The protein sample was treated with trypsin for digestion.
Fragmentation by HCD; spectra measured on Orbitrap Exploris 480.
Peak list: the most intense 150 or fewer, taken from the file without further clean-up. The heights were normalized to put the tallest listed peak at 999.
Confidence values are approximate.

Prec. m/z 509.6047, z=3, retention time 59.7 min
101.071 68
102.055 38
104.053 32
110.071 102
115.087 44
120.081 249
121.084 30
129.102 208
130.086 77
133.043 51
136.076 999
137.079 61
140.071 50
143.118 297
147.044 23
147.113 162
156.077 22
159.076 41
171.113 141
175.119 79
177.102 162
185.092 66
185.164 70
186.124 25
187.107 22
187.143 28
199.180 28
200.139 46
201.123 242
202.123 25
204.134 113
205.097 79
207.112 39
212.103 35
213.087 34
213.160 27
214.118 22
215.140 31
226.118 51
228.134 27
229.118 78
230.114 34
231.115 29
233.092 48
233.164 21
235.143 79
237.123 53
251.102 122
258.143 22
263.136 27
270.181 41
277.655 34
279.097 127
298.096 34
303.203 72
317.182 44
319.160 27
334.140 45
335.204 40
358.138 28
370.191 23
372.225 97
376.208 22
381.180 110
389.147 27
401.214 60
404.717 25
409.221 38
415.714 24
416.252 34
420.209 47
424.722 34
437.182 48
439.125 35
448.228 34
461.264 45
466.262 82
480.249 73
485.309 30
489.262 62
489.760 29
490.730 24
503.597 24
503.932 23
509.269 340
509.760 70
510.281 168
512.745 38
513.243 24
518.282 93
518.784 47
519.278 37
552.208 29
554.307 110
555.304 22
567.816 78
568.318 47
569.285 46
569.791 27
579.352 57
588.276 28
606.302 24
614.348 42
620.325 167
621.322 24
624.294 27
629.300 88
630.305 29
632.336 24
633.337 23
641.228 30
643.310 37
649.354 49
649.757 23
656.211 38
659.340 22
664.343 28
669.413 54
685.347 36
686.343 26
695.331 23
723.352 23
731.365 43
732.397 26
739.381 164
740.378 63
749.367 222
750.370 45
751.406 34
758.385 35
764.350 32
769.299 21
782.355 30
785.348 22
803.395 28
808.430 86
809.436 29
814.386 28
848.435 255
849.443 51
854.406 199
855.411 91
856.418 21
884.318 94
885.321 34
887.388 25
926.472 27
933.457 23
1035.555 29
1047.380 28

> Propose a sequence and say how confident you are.
QTYVNLGHELPQK
Assignment confidence: 0.99
Alternative assignments: none

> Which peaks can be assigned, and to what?
136.076  immonium Y
129.102  y1-H2O
147.113  y1
110.071  immonium H
372.225  y3
518.282  y9 2+
808.430  y7
567.816  y10 2+
130.086  y1-NH3
101.071  a1
137.079  immonium Y M+1
649.354  y11 2+
568.318  y10 2+ M+1
518.784  y9 2+ M+1
569.285  b10-H2O 2+
461.264  y8 2+
614.348  y5
512.745  b9-H2O 2+
102.055  immonium E
212.103  b2-H2O
758.385  b7-H2O
230.114  b2
448.228  b8-H2O 2+
751.406  y6
213.087  b2-NH3
485.309  y4
1035.555  y9
809.436  y7 M+1
588.276  b5-H2O
569.791  b10-H2O 2+ M+1
404.717  y7 2+
503.597  parent-H2O 3+
513.243  b9-H2O 2+ M+1
503.932  parent-H2O 3+ M+1
258.143  y2-NH3
376.208  y6 2+
Likely also present: YDC(+57.02)LYVGK/2 at m/z 509.24, with y2 204.134, b2 279.097, y3 303.203, b3 439.125, y4 466.262, b4 552.208, y5 579.352, y6 739.381, y7 854.406